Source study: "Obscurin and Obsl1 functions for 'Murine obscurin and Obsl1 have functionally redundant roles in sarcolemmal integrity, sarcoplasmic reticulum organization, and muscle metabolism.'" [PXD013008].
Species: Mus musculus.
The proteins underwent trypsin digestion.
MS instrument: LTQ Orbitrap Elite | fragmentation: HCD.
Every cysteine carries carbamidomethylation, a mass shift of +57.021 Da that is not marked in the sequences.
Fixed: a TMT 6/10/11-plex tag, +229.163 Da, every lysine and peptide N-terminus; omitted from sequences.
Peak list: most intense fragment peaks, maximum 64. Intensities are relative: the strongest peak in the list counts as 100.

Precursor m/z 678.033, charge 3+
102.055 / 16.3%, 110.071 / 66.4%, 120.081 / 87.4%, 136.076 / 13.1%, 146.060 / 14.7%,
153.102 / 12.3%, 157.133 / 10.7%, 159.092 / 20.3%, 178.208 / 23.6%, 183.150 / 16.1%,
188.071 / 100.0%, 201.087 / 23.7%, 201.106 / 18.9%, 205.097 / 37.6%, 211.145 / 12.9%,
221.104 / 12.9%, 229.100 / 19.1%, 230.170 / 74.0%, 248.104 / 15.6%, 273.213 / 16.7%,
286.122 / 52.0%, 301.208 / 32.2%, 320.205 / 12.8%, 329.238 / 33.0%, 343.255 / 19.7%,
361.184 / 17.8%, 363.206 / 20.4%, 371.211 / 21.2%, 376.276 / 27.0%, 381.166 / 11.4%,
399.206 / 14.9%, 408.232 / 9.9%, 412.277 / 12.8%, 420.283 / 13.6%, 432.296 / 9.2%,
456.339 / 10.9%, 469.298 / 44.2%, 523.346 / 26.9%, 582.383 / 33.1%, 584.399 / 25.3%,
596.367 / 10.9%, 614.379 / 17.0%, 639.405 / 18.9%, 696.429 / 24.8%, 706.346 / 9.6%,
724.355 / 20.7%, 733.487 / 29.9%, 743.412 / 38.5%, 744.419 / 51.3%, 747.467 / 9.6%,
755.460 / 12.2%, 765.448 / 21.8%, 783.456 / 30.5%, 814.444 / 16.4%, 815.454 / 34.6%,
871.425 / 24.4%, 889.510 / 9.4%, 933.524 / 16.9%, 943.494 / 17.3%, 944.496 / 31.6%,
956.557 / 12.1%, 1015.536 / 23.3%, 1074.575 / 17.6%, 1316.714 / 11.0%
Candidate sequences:
#1 APALGGSFSGLEPMGLLW - 99%
Modified residues: only the fixed ones
Observed mass: 2031.077 Da
Residues the ladder does not order: P2-A3, F8-S9, L11-E12, P13-L17
Annotated peaks: y1 +W 205.097; y9 1015.536; b1 +A 301.208; b3 +PA 469.298; b4 +L 582.383; b5 +G 639.405; b6 +G 696.429; b7 +S 783.456; b10 +FSG 1074.575; b12 +LE 1316.714; b7-H2O 765.448; a1 273.213; a7 755.460; PMG internal 286.122; PMGL internal 399.206; immonium E 102.055; immonium F 120.081; immonium W 159.092; intact tag 230.170